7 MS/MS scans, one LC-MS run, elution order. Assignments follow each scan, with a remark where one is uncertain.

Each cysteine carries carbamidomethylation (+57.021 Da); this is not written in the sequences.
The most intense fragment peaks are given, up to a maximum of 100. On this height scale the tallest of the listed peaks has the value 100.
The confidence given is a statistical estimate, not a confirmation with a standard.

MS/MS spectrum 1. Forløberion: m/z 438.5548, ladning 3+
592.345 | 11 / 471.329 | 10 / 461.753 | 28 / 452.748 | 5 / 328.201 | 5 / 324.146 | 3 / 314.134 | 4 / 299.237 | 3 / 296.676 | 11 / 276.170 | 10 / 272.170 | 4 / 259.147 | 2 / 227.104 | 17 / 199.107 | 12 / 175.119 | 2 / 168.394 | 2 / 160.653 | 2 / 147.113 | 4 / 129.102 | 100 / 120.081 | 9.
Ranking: unidentified
Neutral mass: 1312.643 Da

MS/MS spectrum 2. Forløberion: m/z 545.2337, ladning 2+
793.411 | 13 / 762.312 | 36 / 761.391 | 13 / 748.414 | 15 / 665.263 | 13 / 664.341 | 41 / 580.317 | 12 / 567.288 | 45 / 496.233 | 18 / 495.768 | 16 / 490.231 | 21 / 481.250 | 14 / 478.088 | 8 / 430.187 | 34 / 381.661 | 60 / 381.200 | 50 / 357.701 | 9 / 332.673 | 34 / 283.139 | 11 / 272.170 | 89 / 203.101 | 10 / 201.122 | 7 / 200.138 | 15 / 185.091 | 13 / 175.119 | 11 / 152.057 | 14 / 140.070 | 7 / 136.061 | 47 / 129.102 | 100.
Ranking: unknown
Neutral mass: 1088.453 Da

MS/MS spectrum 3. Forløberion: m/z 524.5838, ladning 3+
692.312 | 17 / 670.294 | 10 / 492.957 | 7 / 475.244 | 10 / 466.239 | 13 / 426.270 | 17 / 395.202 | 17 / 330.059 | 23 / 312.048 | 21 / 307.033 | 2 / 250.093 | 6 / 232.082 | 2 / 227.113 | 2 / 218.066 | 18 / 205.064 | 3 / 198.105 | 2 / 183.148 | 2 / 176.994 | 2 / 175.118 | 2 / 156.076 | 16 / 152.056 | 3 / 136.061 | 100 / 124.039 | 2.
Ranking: no reliable match
Neutral mass: 1570.730 Da

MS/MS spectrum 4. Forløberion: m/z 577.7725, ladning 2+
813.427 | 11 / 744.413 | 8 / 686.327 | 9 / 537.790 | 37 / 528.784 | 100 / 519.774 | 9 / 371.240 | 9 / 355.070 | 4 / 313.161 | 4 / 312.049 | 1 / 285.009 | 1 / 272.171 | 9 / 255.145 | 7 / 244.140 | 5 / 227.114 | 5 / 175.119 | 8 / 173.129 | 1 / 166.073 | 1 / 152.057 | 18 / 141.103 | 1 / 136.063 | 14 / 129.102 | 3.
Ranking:
  SRS[+79.9663]MLEVPR | 0.99
Explained intensity: 66%
Bond coverage: 5 of 8
Neutral mass: 1153.530 Da
Order taken from the database: S1-R2, M4-E6
Peak annotations: {"prec-H3PO4^2+": 528.78, "y7-H3PO4": 813.43, "b6-H3PO4": 686.33, "y2": 272.17, "y3": 371.24, "y1": 175.12, "y6": 744.41, "y2-NH3": 255.15, "b2-NH3": 227.11, "b2": 244.14, "b3-H3PO4": 313.16}

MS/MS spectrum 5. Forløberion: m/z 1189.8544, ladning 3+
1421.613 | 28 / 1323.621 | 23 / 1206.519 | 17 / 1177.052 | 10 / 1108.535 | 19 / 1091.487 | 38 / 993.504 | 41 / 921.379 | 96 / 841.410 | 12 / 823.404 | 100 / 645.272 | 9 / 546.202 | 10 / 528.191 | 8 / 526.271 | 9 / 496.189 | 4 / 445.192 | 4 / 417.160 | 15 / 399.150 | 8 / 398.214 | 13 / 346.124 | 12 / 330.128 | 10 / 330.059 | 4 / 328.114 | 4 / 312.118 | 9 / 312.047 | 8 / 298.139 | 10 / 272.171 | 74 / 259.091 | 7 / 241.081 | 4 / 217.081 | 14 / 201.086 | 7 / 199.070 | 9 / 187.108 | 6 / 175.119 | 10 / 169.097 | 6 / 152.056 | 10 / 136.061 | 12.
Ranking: none found
Neutral mass: 3566.541 Da

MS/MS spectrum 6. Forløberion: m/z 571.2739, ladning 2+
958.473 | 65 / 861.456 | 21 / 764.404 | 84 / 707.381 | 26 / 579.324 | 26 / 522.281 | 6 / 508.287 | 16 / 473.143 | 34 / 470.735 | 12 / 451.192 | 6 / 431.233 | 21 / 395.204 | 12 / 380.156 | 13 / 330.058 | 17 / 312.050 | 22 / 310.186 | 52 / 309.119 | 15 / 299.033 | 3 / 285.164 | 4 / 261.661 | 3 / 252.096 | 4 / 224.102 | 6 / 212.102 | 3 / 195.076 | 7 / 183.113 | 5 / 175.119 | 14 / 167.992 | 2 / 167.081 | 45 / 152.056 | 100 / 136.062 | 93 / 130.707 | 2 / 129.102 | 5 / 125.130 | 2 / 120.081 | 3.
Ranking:
  LS[+79.9663]PGQYLQR | 0.65
Neutral mass: 1140.533 Da
Peak annotations: {"y6": 764.40, "y5": 707.38, "y4": 579.32, "y7^2+": 431.23, "y7": 861.46, "y1": 175.12, "prec-H3PO4^2+": 522.28, "b2-H3PO4": 183.11, "y2-H2O": 285.16}

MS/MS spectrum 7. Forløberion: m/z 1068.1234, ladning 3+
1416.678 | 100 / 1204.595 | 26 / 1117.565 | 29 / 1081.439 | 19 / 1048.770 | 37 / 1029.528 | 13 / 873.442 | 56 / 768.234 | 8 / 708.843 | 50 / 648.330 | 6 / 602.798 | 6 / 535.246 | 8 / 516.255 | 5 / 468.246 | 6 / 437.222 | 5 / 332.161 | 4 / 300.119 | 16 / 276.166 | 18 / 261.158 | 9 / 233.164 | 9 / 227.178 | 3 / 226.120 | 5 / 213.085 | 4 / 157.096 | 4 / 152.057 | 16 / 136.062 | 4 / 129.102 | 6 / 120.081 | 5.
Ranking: none found
Neutral mass: 3201.348 Da

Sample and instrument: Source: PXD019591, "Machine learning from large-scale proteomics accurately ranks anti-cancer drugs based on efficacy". Sample source (organism): Homo sapiens. Recorded for this sample: material: cancer cell line. Protease: trypsin. Note that the instrument was Q Exactive Plus.